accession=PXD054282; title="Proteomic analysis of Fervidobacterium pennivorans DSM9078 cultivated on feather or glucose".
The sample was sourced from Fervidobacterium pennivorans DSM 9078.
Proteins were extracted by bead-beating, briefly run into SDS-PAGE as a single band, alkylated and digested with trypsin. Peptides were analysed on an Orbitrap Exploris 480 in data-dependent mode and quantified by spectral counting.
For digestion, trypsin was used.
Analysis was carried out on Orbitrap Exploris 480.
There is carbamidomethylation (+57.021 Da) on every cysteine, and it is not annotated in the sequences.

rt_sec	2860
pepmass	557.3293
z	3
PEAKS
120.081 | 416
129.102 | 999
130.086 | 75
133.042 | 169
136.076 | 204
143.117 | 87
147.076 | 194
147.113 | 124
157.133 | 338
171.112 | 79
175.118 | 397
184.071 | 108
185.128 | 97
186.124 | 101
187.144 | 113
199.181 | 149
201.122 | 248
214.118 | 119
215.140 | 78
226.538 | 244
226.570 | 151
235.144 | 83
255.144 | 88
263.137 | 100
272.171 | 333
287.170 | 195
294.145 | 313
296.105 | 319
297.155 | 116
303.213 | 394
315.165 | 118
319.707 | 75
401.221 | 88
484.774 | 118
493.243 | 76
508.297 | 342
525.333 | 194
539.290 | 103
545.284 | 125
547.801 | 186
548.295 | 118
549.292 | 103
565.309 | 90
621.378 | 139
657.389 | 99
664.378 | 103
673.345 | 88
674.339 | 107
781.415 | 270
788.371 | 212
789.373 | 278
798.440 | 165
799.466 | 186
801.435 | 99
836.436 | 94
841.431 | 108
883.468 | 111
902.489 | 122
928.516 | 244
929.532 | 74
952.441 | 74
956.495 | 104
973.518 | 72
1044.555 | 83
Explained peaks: y1 = 175.118 | y2 = 303.213 | y4 = 565.309 | y5 = 664.378 | y6 = 801.435 | y6^2+ = 401.221 | y7 = 902.489 | y8 = 973.518 | y9 = 1044.555 | y8-17 = 956.495 | y10-18^2+ = 549.292 | imm(F) = 120.081
Call: KLVTLAAATHVFDKR
Posterior probability: 0.99
Other contenders: none in contention
Modified residues: none
Calculated monoisotopic mass: 1668.9675 Da
Intensity explained: 19%
Backbone bonds with an ion: 8 of 14
Protein: Esterase/lipase (Ferpe_1187, H9UCN7)
Residues: 115-129
Residues whose order the peaks leave open: K1-A6, F12-D13